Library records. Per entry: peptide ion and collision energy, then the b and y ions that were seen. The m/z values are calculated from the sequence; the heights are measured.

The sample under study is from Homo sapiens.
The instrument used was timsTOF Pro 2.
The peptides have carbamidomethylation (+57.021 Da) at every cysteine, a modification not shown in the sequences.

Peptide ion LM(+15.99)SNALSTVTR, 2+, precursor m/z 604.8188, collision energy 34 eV
261.127;69 [b2]
276.167;52 [y2]
348.159;29 [b3]
476.283;100 [y4]
563.315;80 [y5]
646.323;21 [b6]
676.399;71 [y6]
747.436;32 [y7]
861.479;46 [y8]
933.471;65 [b9]
948.511;75 [y9]
1095.546;60 [y10]

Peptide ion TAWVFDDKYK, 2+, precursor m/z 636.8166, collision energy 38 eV
359.171;55 [b3]
438.271;57 [y3]
458.240;94 [b4]
553.298;33 [y4]
668.325;26 [y5]
815.393;100 [y6]
914.462;34 [y7]
1100.541;43 [y8]
1126.520;22 [b9]

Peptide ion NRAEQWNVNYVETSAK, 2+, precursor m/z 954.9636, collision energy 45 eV
406.230;82 [y4]
634.341;100 [y6]
785.369;12 [b6]
797.404;82 [y7]
899.412;84 [b7]
911.447;53 [y8]
998.480;53 [b8]
1275.587;60 [b10]
1374.655;59 [b11]
1438.696;64 [y12]
1691.777;53 [b14]

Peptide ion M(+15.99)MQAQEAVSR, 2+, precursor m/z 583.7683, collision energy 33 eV
361.219;60 [y3]
407.142;81 [b3]
432.257;75 [y4]
561.299;52 [y5]
689.358;55 [y6]
760.395;80 [y7]
888.453;74 [y8]
905.386;100 [b8]
992.418;32 [b9]

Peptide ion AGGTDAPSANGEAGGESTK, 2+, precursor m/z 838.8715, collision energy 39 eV
287.135;60 [b4]
402.162;48 [b5]
473.199;100 [b6]
578.278;45 [y6]
835.379;58 [y9]
1020.459;49 [y11]
1099.465;50 [b13]
1204.544;41 [y13]
1390.608;31 [y15]

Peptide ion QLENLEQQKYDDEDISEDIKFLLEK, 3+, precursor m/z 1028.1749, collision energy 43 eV
598.320;100 [b5]
649.392;91 [y5]
727.362;80 [b6]
855.421;35 [b7]
874.884;68 [b14²⁺]
931.426;71 [b15²⁺]
986.475;59 [y16²⁺]
1005.598;50 [y8]
1050.523;49 [y17²⁺]
1421.188;63 [y23²⁺]

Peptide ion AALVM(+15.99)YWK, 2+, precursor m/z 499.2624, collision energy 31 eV
496.255;100 [y3]
643.291;38 [y4]
742.359;52 [y5]
855.443;23 [y6]
926.480;8 [y7]

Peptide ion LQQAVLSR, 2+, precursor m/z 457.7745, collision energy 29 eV
375.235;100 [y3]
474.303;71 [y4]
545.341;88 [y5]
673.399;11 [y6]
740.430;52 [b7]
801.458;28 [y7]

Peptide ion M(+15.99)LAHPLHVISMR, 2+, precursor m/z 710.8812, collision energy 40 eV
332.164;31 [b3]
393.191;10 [y3]
469.223;6 [b4]
506.276;32 [y4]
605.344;41 [y5]
679.360;26 [b6]
742.403;16 [y6]
816.419;38 [b7]
855.487;78 [y7]
915.487;13 [b8]
952.540;100 [y8]
1089.599;30 [y9]
1160.636;29 [y10]

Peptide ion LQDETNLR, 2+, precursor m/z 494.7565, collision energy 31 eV
242.150;6 [b2]
288.203;6 [y2]
357.177;6 [b3]
402.246;9 [y3]
503.294;13 [y4]
632.336;22 [y5]
747.363;100 [y6]
814.394;6 [b7]
875.422;22 [y7]

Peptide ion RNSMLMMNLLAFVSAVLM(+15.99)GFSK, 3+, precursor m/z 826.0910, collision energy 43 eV
432.698;88 [b7²⁺]
585.270;67 [y5]
711.856;100 [b12²⁺]
733.348;90 [b6]
955.492;76 [y9]
978.432;69 [b8]
1091.516;55 [b9]
1201.629;78 [y11]
1204.600;70 [b10]
1275.637;10 [b11]